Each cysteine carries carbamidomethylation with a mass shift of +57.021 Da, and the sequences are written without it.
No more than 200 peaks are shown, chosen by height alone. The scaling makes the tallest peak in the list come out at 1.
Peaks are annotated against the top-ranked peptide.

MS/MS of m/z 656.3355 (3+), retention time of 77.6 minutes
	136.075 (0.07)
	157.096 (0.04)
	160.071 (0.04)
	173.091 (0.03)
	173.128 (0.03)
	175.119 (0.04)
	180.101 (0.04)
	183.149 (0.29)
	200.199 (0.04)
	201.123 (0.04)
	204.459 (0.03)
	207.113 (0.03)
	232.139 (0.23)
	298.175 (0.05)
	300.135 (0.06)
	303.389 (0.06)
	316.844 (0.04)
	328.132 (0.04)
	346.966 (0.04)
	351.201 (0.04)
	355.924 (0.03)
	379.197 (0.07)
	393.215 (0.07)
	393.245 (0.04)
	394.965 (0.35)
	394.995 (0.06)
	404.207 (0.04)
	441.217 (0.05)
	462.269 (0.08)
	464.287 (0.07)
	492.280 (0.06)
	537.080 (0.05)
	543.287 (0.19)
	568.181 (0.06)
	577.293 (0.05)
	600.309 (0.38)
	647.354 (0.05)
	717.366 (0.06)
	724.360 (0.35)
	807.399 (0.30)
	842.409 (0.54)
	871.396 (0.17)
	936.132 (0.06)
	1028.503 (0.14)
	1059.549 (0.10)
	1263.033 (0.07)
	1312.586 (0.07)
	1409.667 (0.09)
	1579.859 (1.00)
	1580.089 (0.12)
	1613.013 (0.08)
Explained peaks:
- 175.12: y1+ +R
- 232.14: y2+ +G
- 543.29: y5+ +PVD
- 600.31: y6+ +G
- 842.41: y9+ +GGQ
- 1028.50: y11+ +SV
- 379.20: b4+
- 492.28: b5+ +I
- 351.20: a4+
- 464.29: a5+
- 298.18: int(PIS)
Candidates, best first: {"[-17.0265]-QGLPISGVGFSVGGQGPVDGR": "90%"}
Modifications: cyclisation to pyroglutamate on the N-terminus | Chemical formula: C86H135N25O28 | Theoretical neutral mass: 1965.9908 Da | Intensity explained: 30% | Cleavages seen: 8 of 20 | From protein: Annexin (G4VI63) | Protein's organism: Schistosoma mansoni

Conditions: organism=Schistosoma mansoni. Conditions of this sample: material: esophageal fragment of adult worm; time: adult, 45 days after mouse infection. Digestion enzyme: trypsin. The spectra were recorded on Q Exactive HF.